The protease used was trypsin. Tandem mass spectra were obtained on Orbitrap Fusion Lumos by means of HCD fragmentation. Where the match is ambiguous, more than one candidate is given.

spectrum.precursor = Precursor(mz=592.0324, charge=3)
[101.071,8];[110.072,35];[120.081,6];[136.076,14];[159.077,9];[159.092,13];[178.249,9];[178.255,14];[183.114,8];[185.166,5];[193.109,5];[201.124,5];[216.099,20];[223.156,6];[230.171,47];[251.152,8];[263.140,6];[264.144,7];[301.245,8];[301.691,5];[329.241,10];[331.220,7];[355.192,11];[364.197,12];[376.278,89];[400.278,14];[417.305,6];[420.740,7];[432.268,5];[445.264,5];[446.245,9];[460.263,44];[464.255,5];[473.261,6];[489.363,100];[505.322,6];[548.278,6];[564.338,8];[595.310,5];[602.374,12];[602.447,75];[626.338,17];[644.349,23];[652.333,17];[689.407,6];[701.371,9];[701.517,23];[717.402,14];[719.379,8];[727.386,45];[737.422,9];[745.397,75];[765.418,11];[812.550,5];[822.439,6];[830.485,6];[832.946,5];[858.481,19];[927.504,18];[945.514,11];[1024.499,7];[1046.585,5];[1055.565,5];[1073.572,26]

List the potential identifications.
[TMT6plex]-TEPSTLSQVILK[TMT6plex]
Match probability: 0.99

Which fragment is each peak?
imm(Q) = 101.071, int LS-H2O = 183.114, int LS = 201.124, int SQ = 216.099, cleaved tag = 230.171, b1 = 331.220, y1 = 376.278, a2 = 432.268, b2 = 460.263, y2 = 489.363, y3 = 602.447, b4-H2O = 626.338, b4 = 644.349, y4 = 701.517, a5 = 717.402, b5-H2O = 727.386, b5 = 745.397, y5-NH3 = 812.550, a6 = 830.485, b6 = 858.481, b7-H2O = 927.504, b7 = 945.514, b8-H2O = 1055.565, b8 = 1073.572

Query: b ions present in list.
b1, b2, b4, b5, b6, b7 and b8.

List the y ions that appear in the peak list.
y1, y2, y3 and y4.

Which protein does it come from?
Uncharacterized protein (Dhaf_0276, B8G0S5), residues 9 to 20.

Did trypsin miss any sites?
Zero.